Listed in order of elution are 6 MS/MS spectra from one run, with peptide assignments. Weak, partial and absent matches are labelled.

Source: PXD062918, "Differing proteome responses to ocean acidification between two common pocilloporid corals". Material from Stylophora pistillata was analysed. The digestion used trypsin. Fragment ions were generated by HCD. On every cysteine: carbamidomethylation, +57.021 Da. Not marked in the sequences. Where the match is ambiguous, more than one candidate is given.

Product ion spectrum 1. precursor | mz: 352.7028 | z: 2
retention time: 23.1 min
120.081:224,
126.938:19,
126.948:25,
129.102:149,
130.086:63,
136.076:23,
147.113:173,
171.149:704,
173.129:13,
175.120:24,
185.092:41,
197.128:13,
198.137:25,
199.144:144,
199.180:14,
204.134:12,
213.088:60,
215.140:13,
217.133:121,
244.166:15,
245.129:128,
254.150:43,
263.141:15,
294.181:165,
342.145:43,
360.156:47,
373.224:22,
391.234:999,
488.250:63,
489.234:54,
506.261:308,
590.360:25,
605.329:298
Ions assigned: nothing assigned
Peptide call: unassigned

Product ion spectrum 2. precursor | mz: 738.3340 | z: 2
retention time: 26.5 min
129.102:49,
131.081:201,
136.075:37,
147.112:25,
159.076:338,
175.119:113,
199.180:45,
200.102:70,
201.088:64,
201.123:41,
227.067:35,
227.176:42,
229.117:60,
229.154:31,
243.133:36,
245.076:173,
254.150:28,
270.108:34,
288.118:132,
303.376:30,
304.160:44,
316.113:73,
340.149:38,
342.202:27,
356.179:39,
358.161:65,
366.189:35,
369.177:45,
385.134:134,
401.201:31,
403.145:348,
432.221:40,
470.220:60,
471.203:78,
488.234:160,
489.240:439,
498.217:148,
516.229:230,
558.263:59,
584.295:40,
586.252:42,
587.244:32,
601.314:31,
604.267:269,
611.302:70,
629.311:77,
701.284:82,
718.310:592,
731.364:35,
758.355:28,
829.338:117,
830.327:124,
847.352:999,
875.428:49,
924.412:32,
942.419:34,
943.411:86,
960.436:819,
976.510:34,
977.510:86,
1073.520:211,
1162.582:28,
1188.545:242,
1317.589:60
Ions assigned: nothing assigned
Peptide call: no confident match

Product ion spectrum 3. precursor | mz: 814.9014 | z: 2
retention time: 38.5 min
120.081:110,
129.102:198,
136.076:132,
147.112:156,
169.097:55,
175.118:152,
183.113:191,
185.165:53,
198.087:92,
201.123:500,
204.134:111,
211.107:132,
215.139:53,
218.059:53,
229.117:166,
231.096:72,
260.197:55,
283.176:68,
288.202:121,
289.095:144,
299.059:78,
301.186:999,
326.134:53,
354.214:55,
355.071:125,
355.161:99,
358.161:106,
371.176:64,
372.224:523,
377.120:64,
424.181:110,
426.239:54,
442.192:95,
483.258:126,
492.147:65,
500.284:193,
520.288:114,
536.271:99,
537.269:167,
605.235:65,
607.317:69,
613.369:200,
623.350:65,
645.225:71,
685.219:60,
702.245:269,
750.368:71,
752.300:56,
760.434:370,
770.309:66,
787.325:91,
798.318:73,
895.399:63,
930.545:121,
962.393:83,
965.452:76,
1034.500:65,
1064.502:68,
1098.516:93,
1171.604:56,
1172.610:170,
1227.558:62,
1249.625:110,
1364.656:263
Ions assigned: nothing assigned
Peptide call: none found

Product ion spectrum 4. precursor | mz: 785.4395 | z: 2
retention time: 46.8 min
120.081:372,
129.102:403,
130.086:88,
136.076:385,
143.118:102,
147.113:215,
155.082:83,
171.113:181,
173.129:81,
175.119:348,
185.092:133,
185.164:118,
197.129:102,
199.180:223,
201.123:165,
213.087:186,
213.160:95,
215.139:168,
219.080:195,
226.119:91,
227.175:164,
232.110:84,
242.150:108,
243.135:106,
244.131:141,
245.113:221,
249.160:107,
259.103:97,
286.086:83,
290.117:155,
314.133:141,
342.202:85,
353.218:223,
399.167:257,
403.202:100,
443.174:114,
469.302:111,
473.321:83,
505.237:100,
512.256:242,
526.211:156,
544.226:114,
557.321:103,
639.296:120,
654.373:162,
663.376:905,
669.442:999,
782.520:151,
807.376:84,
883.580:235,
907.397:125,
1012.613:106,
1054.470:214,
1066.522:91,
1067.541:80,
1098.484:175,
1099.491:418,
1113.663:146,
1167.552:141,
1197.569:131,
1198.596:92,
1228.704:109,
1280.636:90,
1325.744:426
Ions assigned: nothing assigned
Peptide call: no reliable match

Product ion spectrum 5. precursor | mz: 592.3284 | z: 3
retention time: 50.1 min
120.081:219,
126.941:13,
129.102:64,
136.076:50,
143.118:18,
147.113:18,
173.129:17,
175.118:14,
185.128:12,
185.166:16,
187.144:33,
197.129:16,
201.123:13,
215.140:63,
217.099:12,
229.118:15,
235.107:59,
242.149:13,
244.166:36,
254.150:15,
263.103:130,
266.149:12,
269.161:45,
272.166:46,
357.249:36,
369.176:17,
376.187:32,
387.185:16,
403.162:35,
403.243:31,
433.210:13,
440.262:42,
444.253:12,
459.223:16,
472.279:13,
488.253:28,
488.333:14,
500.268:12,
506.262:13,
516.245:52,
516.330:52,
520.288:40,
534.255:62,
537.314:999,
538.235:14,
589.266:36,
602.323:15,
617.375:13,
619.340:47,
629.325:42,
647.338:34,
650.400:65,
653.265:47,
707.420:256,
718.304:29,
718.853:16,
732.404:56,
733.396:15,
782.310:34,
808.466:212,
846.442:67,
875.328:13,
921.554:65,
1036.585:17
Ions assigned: nothing assigned
Peptide call: not identified

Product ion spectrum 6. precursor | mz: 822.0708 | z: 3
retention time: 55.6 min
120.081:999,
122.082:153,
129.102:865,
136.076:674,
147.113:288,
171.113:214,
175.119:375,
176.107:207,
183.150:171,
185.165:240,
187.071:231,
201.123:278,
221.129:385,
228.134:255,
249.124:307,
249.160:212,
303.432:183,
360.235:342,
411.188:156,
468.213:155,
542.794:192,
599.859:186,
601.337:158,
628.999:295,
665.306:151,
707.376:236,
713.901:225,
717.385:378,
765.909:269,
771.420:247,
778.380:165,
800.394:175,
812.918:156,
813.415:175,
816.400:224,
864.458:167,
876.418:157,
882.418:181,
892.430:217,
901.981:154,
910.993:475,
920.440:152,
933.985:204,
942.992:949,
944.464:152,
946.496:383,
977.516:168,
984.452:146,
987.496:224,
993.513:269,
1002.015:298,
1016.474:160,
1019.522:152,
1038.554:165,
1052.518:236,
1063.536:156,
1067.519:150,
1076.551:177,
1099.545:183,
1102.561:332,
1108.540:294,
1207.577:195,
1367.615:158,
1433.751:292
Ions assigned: nothing assigned
Peptide call: unidentified